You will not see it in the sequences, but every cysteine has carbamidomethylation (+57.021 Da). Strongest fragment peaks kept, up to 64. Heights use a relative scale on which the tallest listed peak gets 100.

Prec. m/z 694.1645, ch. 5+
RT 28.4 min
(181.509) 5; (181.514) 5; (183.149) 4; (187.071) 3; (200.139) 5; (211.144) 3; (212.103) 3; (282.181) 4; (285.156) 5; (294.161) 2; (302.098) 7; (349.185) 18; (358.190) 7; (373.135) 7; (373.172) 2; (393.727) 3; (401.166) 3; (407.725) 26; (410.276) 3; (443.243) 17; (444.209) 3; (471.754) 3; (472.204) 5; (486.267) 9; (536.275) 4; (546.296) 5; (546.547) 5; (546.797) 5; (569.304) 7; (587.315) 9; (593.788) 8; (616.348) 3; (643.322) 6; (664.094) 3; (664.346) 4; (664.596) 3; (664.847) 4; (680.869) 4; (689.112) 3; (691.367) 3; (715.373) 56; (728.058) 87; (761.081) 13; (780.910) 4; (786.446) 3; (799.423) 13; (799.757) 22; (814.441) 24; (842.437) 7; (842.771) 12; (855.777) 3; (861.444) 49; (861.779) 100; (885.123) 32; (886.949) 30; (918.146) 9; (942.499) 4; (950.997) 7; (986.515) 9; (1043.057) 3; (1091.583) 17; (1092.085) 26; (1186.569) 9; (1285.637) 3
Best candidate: RDTLTQVAGEDVPLAKPDAEEVLRPFSGAAASR [high, 99%]
Formula: C149H244N44O51
Mass error: +0.3 ppm
Share of listed intensity explained: 91%
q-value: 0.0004
Source protein: 1,3-beta-glucan synthase (CHLRE_13g574900v5, A0A2K3CZX6)
Protein positions: 1269-1301
Measured neutral mass: 3465.786 Da
Residues the ladder does not order: R1-L4, P17-D18, A19-E20, V22-R33
Fragment annotation:
y25^3+i	861.779
y21^3	728.058
b6	715.373
y25^3	861.444
y26^3	885.123
y17^2	886.949
y21^2+i	1092.085
b7^2	407.725
b7	814.441
y23^3+i	799.757
b6-H2O^2	349.185
y21^2	1091.583
b8^2	443.243
y22^3	761.081
y23^3	799.423
y24^3+i	842.771
b4	486.267
b11	1186.569
y27^3	918.146
b5	587.315
y19^2	986.515
b11^2	593.788
int. GED	302.098
b6^2	358.190
y24^3	842.437
int. AGED	373.135
y18^2	950.997
b5-H2O	569.304
b12^2	643.322
b5-H2O^2	285.156
int. AK	200.139
y13^2	680.869
y15^2	780.910
int. PLA	282.181
b9	942.499
b10^2	536.275
int. PL-CO	183.149
int. PLAK	410.276
b12	1285.637
b9^2	471.754
y12^2	616.348
int. GE	187.071
y20^2	1043.057
int. PL	211.144
int. GEDV	401.166
a7	786.446
b5^2	294.161

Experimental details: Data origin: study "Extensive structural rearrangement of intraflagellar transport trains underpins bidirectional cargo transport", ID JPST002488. organism=Chlamydomonas reinhardtii. Experimental condition: strain: CC-4422 (dhc1b-3, mt+); genotype: dhc1b-3 temperature-sensitive dynein-2 heavy chain mutant; material: cilia; treatment: 34 °C for 10 hours, in situ DSSO cross-linking; medium: Tris-acetate-phosphate (TAP); extract: DSSO cross-linked peptides, size exclusion chromatography fraction; fraction: SEC A4. Proteins were subjected to digestion with trypsin. MS/MS acquired on Orbitrap Eclipse.